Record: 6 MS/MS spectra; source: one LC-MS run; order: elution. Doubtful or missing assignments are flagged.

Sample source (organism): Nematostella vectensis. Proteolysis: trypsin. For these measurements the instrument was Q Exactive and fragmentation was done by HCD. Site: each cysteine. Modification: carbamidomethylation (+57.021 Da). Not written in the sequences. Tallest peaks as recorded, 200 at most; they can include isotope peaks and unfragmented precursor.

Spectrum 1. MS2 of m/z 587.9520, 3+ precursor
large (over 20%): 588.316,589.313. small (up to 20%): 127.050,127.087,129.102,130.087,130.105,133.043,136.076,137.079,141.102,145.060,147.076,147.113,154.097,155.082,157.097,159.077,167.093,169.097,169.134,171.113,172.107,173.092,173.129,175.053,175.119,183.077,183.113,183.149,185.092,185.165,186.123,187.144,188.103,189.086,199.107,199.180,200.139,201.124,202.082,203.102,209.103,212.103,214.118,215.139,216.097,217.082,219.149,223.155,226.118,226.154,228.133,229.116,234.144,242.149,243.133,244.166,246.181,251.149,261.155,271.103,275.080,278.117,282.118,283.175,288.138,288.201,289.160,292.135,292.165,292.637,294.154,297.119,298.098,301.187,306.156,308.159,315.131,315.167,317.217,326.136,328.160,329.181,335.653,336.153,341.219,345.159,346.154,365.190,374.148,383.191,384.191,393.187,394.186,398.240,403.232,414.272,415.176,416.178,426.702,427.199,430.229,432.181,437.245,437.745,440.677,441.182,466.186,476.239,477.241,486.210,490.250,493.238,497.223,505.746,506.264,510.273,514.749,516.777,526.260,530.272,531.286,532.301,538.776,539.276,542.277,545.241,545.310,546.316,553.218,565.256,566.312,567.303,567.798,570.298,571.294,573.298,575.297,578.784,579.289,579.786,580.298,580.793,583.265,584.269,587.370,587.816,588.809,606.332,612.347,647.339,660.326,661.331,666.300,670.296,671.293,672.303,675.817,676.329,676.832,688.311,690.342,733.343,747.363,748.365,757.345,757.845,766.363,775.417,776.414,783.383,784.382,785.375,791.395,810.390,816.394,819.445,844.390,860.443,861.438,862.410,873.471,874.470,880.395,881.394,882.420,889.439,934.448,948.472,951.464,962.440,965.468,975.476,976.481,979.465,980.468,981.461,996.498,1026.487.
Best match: YKSNICGGVISPAHCV
Estimated probability: 99%
Formula: C75H120N22O23S2 | Error: +0.2 ppm | Cleavage: one end was not made by the enzyme
Peak identities: 278.117 [y2+ +CV], 415.176 [y3+ +H], 486.210 [y4+ +A], 583.265 [y5+ +P], 292.135 [y5++], 670.296 [y6+ +S], 335.653 [y6++], 783.383 [y7+ +I], 996.498 [y10+ +GGV], 292.165 [b2+ +YK], 493.238 [b4+ +SN], 606.332 [b5+ +I], 766.363 [b6+ +C], 880.395 [b8+ +GG], 979.465 [b9+ +V], 383.191 [y7-H2O++], 962.440 [b9-NH3+], 951.464 [a9+], 214.118 [int GGV], 275.080 [int CGG], 306.156 [int PAH], 315.167 [int SNI], 374.148 [int CGGV], 393.187 [int SPAH], 466.186 [int PAHC], 133.043 [immonium C(cam)], 136.076 [immonium Y], 137.079 [immonium Y isotope], 292.637 [y5++ isotope], 394.186 [int SPAH isotope], 416.178 [y3+ isotope], 584.269 [y5+ isotope], 784.382 [y7+ isotope], 881.394 [b8+ isotope], 980.468 [b9+ isotope]

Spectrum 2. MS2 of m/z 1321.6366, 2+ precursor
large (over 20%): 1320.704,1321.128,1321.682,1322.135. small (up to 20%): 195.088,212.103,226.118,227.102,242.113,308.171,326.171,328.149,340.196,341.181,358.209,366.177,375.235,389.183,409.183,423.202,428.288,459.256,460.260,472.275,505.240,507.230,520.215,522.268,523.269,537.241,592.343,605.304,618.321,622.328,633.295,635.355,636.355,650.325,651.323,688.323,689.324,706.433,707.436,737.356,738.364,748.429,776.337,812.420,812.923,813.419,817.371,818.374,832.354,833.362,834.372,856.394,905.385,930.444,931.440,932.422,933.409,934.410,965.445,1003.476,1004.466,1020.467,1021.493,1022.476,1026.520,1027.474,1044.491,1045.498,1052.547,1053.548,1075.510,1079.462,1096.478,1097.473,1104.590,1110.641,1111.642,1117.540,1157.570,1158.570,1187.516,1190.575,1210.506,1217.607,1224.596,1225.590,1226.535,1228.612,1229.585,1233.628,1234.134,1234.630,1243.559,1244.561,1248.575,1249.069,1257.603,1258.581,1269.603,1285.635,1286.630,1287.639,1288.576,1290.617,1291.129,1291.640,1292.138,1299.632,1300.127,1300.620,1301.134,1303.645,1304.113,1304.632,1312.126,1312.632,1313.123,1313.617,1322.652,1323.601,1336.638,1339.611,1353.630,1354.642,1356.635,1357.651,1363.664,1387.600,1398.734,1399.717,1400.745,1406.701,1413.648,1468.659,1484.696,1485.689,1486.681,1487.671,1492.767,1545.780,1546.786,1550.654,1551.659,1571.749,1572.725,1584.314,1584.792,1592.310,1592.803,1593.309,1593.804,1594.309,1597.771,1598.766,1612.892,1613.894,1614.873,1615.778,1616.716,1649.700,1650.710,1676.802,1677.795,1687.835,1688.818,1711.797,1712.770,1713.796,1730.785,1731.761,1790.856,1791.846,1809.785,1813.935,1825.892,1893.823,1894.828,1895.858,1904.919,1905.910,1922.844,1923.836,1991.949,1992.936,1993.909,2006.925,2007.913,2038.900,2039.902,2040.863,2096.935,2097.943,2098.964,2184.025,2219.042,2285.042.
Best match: GHLDNISNNMFIGAINIENDTPNK selected as M+1
Estimated probability: 99%
Formula: C112H177N33O39S
Peak identities: 358.209 [y3+ +PNK], 459.256 [y4+ +T], 688.323 [y6+ +ND], 817.371 [y7+ +E], 930.444 [y8+ +I], 1044.491 [y9+ +N], 1157.570 [y10+ +I], 1228.612 [y11+ +A], 1285.635 [y12+ +G], 1398.734 [y13+ +I], 1545.780 [y14+ +F], 1676.802 [y15+ +M], 1790.856 [y16+ +N], 1904.919 [y17+ +N], 1991.949 [y18+ +S], 2219.042 [y20+ +NI], 195.088 [b2+ +GH], 308.171 [b3+ +L], 423.202 [b4+ +D], 537.241 [b5+ +N], 650.325 [b6+ +I], 737.356 [b7+ +S], 965.445 [b9+ +NN], 1096.478 [b10+ +M], 1243.559 [b11+ +F], 1356.635 [b12+ +I], 1413.648 [b13+ +G], 1484.696 [b14+ +A], 1597.771 [b15+ +I], 1711.797 [b16+ +N], 340.196 [y3-H2O+], 341.181 [y3-NH3+], 1027.474 [y9-NH3+], 520.215 [b5-NH3+], 633.295 [b6-NH3+], 1079.462 [b10-NH3+], 1226.535 [b11-NH3+], 1339.611 [b12-NH3+], 622.328 [a6+], 1312.126 [parent-H2O++], 1312.632 [parent-NH3++], 1321.128 [parent++], 212.103 [int PN], 366.177 [int HLD], 460.260 [y4+ isotope], 651.323 [b6+ isotope], 689.324 [y6+ isotope], 738.364 [b7+ isotope], 818.374 [y7+ isotope], 931.440 [y8+ isotope], 1045.498 [y9+ isotope], 1097.473 [b10+ isotope], 1158.570 [y10+ isotope], 1244.561 [b11+ isotope], 1286.630 [y12+ isotope], 1287.639 [y12+ 2nd isotope], 1313.123 [parent-NH3++ isotope], 1313.617 [parent-NH3++ 2nd isotope], 1485.689 [b14+ isotope], 1486.681 [b14+ 2nd isotope], 1546.786 [y14+ isotope], 1598.766 [b15+ isotope], 1677.795 [y15+ isotope], 1791.846 [y16+ isotope], 1905.910 [y17+ isotope], 1992.936 [y18+ isotope]

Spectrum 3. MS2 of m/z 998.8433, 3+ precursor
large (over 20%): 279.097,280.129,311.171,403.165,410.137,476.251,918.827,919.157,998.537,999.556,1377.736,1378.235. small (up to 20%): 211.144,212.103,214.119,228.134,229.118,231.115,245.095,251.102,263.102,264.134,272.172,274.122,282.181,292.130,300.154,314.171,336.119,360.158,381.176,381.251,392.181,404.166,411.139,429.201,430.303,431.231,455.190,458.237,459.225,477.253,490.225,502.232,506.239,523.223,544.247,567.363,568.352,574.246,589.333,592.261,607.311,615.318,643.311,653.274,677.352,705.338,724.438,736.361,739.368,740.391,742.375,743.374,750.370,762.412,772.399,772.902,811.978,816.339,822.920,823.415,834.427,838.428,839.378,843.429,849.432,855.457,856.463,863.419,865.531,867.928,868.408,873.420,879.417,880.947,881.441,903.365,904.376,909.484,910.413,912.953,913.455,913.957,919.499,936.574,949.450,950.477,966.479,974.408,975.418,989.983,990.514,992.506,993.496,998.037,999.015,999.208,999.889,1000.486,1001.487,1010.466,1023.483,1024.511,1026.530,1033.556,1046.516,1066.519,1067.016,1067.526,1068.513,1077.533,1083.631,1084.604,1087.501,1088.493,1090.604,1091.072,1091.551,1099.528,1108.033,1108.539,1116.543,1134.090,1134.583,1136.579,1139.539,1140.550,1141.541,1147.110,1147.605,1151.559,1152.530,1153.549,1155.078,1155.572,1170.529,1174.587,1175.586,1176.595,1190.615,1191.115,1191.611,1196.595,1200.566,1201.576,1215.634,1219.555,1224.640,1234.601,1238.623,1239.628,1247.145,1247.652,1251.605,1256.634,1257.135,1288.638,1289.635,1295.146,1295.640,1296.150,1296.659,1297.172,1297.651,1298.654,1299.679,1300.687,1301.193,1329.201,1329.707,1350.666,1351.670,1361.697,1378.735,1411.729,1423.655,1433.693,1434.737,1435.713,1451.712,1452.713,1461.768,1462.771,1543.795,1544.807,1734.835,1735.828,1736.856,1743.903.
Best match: (+43.01)-MVEVLAEEAHVVTPM(+15.99)SEFAGQIHAIVK
Estimated probability: 70%
Alternatives: (+43.01)-MVEVLAEEAHVVTP(+15.99)MSEFAGQIHAIVK, 5%
The peaks do not settle the modification site.
Peak identities, assuming the first: 430.303 [y4+], 567.363 [y5+ +H], 865.531 [y8+ +GQI], 936.574 [y9+ +A], 1083.631 [y10+ +F], 1543.795 [y14+], 772.399 [y14++], 822.920 [y15++ +T], 1743.903 [y16+ +V], 990.514 [y18++ +HV], 1155.078 [y21++ +EEA], 1190.615 [y22++ +A], 1247.145 [y23++ +L], 1296.659 [y24++ +V], 274.122 [b2+ +(+43.01)-MV], 403.165 [b3+ +E], 502.232 [b4+ +V], 615.318 [b5+ +L], 1152.530 [b10+], 1251.605 [b11+ +V], 1350.666 [b12+ +V], 1451.712 [b13+ +T], 1238.623 [y23-NH3++], 1433.693 [b13-H2O+], 314.171 [int LAE], 404.166 [b3+ isotope], 772.902 [y14++ isotope], 823.415 [y15++ isotope], 1155.572 [y21++ isotope], 1191.115 [y22++ isotope], 1191.611 [y22++ 2nd isotope], 1247.652 [y23++ isotope], 1351.670 [b12+ isotope], 1452.713 [b13+ isotope], 1544.807 [y14+ isotope]

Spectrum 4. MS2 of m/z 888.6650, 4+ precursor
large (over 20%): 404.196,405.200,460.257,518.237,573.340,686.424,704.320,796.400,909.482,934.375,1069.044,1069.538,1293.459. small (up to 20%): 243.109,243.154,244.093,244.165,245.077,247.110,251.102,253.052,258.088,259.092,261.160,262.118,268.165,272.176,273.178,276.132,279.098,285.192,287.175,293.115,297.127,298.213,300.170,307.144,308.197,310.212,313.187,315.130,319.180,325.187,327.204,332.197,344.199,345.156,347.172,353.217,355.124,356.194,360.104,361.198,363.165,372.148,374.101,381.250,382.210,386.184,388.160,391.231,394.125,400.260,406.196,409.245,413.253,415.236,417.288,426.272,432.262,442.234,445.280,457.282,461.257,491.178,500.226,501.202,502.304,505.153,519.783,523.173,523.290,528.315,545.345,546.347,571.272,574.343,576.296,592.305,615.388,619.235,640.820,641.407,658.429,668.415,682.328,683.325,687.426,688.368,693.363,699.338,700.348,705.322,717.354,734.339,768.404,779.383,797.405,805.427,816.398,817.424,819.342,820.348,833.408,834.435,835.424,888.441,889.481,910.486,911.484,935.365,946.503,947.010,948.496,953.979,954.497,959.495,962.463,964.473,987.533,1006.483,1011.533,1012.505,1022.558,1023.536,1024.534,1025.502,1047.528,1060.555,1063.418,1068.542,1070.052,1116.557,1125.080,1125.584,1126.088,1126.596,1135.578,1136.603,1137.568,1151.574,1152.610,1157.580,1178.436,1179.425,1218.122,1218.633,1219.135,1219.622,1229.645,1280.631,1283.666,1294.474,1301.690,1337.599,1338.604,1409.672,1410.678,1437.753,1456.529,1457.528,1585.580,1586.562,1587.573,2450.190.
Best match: GALAFLIPPITNCLINQEEYDDEDDWNPCK selected as M+1
Estimated probability: 90%
Formula: C156H232N38O53S2
Peak identities: 307.144 [y2+ +CK], 404.196 [y3+ +P], 518.237 [y4+ +N], 704.320 [y5+ +W], 819.342 [y6+ +D], 934.375 [y7+ +D], 1063.418 [y8+ +E], 1178.436 [y9+ +D], 1293.459 [y10+ +D], 1456.529 [y11+ +Y], 1585.580 [y12+ +E], 313.187 [b4+], 460.257 [b5+ +F], 573.340 [b6+ +L], 686.424 [b7+ +I], 386.184 [y3-H2O+], 500.226 [y4-H2O+], 668.415 [b7-H2O+], 285.192 [a4+], 432.262 [a5+], 545.345 [a6+], 658.429 [a7+], 308.197 [int IPP], 332.197 [int LAF], 356.194 [int INQ], 360.104 [int DDE], 394.125 [int YDD], 409.245 [int PPIT], 445.280 [int LAFL], 523.290 [int PPITN], 405.200 [y3+ isotope], 461.257 [b5+ isotope], 546.347 [a6+ isotope], 574.343 [b6+ isotope], 687.426 [b7+ isotope], 705.322 [y5+ isotope], 820.348 [y6+ isotope], 1457.528 [y11+ isotope]

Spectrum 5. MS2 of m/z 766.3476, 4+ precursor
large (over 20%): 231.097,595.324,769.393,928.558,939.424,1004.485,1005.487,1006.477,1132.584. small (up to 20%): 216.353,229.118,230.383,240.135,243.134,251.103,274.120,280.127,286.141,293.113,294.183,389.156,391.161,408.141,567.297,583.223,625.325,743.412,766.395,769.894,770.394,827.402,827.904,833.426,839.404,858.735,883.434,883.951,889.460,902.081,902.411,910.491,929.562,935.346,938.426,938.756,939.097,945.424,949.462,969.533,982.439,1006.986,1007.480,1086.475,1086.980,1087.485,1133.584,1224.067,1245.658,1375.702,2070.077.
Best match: TEEEKCLCDMIDYEIKDFFPGFFK selected as M+1
Estimated probability: 99%
Formula: C139H201N29O43S3
Peak identities: 294.183 [y2+ +FK], 595.324 [y5+ +PGF], 889.460 [y7+ +FF], 1004.485 [y8+ +D], 1132.584 [y9+ +K], 1245.658 [y10+ +I], 769.393 [y12++ +YE], 883.434 [y14++ +ID], 1006.477 [y16++ +DM], 1086.475 [y17++ +C], 231.097 [b2+ +TE], 389.156 [b6++], 583.223 [b9++ +LCD], 229.118 [int ID], 243.134 [int EI], 274.120 [int CL], 293.113 [int YE], 408.141 [int DYE], 769.894 [y12++ isotope], 770.394 [y12++ 2nd isotope], 1005.487 [y8+ isotope], 1006.986 [y16++ isotope], 1007.480 [y16++ 2nd isotope], 1086.980 [y17++ isotope], 1087.485 [y17++ 2nd isotope], 1133.584 [y9+ isotope]

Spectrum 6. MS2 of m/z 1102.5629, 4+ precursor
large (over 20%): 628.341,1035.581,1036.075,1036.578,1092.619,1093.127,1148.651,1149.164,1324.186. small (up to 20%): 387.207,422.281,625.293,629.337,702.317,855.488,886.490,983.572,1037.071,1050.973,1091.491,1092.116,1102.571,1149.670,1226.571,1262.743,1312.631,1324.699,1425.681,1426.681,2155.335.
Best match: ILCGEEPYQENDFADTNIILGQIVDYAAAVVKPHSLFVR selected as M+2
Estimated probability: 55%
Peak identities: 855.488 [y7+], 983.572 [y8+ +K], 886.490 [y16++], 1035.581 [y19++ +GQI], 1092.116 [y20++ +L], 1148.651 [y21++ +I], 387.207 [b3+ +ILC], 702.317 [b6+ +GEE], 1036.075 [y19++ isotope], 1036.578 [y19++ 2nd isotope], 1037.071 [y19++ 3rd isotope], 1092.619 [y20++ isotope], 1093.127 [y20++ 2nd isotope]